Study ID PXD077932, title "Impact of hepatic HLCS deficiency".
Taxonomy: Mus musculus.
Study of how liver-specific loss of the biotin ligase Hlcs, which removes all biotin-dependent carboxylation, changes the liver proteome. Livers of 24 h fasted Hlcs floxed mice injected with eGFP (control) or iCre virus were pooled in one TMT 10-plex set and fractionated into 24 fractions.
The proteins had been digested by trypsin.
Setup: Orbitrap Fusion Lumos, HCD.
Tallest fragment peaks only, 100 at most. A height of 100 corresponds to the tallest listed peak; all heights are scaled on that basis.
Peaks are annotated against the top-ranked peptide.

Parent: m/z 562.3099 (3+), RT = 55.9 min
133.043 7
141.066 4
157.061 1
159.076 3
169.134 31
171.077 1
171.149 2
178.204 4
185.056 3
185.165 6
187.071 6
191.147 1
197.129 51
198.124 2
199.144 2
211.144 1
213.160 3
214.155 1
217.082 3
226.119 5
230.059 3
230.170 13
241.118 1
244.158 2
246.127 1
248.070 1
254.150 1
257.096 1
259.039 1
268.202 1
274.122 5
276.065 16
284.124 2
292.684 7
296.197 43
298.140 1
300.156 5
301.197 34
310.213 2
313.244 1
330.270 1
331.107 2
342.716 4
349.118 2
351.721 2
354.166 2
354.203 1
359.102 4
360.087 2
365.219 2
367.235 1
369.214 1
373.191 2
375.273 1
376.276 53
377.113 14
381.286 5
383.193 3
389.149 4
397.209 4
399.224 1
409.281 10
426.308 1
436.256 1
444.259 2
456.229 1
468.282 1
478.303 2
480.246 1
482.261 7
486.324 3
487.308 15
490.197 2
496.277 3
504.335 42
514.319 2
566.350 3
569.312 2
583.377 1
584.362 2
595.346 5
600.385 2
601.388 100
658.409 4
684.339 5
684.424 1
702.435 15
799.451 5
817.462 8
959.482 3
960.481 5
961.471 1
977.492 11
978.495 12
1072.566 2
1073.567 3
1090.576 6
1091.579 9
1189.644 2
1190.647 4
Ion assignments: 376.28 = y1+ +K(+229.16); 504.34 = y2+ +Q; 601.39 = y3+ +P; 301.20 = y3++; 702.44 = y4+ +T; 351.72 = y4++; 817.46 = y5+ +D; 977.49 = y6+ +C(+57.02); 1090.58 = y7+ +I; 1189.64 = y8+ +V; 187.07 = b2+ +AD; 300.16 = b3+ +I; 397.21 = b4+ +P; 496.28 = b5+ +V; 595.35 = b6+ +V; 486.32 = y2-H2O+; 487.31 = y2-NH3+; 244.16 = y2-NH3++; 583.38 = y3-H2O+; 584.36 = y3-NH3+; 292.68 = y3-NH3++; 684.42 = y4-H2O+; 342.72 = y4-H2O++; 799.45 = y5-H2O+; 959.48 = y6-H2O+; 480.25 = y6-H2O++; 1072.57 = y7-H2O+; 159.08 = a2+; 369.21 = a4+; 468.28 = a5+; 169.13 = int(PV-CO); 171.15 = int(VV-CO); 185.17 = int(VI-CO); 197.13 = int(PV); 198.12 = int(PQ-CO); 199.14 = int(VV); 211.14 = int(IP); 213.16 = int(VI); 217.08 = int(DT); 226.12 = int(PQ); 246.13 = int(IC(+57.02)-CO); 248.07 = int(C(+57.02)D-CO); 274.12 = int(IC(+57.02)); 276.07 = int(C(+57.02)D); 296.20 = int(PVV); 310.21 = int(IPV); 359.10 = int(C(+57.02)DT-H2O); 373.19 = int(VIC(+57.02)); 377.11 = int(C(+57.02)DT); 389.15 = int(IC(+57.02)D); 409.28 = int(IPVV); 490.20 = int(IC(+57.02)DT); 569.31 = int(PVVIC(+57.02)); 684.34 = int(PVVIC(+57.02)D); 133.04 = imm. C(cam); 230.17 = cleaved tag; 978.50 = y6+ isotope
Peptide candidates: {"ADIPVVIC(+57.02)DTPQK(+229.16)": "confident, 99%"}
PTMs: carbamidomethylation on C8 and a TMT 6/10/11-plex tag on K13
Calculated monoisotopic mass: 1683.9068 Da
Precursor error: +0.6 ppm
Share of listed intensity explained: 86%
Bond coverage: 11 of 12
Taxon: Mus musculus
Precursor neutral mass: 1683.908 Da
Order taken from the database: A1-D2